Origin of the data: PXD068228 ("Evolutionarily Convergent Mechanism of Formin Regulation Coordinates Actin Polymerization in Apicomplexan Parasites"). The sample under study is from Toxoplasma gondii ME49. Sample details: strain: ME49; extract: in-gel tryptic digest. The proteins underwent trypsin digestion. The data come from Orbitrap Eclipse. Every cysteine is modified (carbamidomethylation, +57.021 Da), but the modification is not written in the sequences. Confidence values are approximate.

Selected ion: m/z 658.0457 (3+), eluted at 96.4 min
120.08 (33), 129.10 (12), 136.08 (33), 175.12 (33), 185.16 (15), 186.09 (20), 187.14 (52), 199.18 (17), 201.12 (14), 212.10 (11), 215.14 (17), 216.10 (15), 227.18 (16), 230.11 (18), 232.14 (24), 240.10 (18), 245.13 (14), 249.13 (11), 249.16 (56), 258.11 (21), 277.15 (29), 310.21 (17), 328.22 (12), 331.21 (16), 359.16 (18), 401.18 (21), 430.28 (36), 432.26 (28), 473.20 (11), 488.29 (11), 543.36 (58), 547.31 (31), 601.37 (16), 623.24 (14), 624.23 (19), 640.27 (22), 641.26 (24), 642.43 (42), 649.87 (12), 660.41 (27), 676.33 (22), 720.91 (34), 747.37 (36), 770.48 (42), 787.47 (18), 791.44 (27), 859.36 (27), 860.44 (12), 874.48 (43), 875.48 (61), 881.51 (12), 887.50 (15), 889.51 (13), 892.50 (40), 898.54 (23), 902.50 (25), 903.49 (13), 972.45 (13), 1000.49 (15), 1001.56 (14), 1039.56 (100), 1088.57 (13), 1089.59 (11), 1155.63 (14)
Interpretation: TLQTFLIEQQQVLVVGR, probability 0.99
Modifications: none | Molecular formula: C89H150N24O26 | Cleavages seen: 10 of 16 | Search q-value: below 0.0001 | Source protein: Dynein heavy chain, cytoplasmic (TGME49_294550, S8FCG7) | Taxon: Toxoplasma gondii | Stretches of unproven order: T1-L2, Q3-I7, E8-Q9
Peak identities:
m/z 120.08: imm. F
m/z 175.12: y1
m/z 187.14: a2
m/z 215.14: b2
m/z 232.14: y2
m/z 331.21: y3
m/z 430.28: y4
m/z 543.36: y5
m/z 642.43: y6
m/z 770.48: y7
m/z 881.51: y8-NH3
m/z 898.54: y8
m/z 1155.63: y10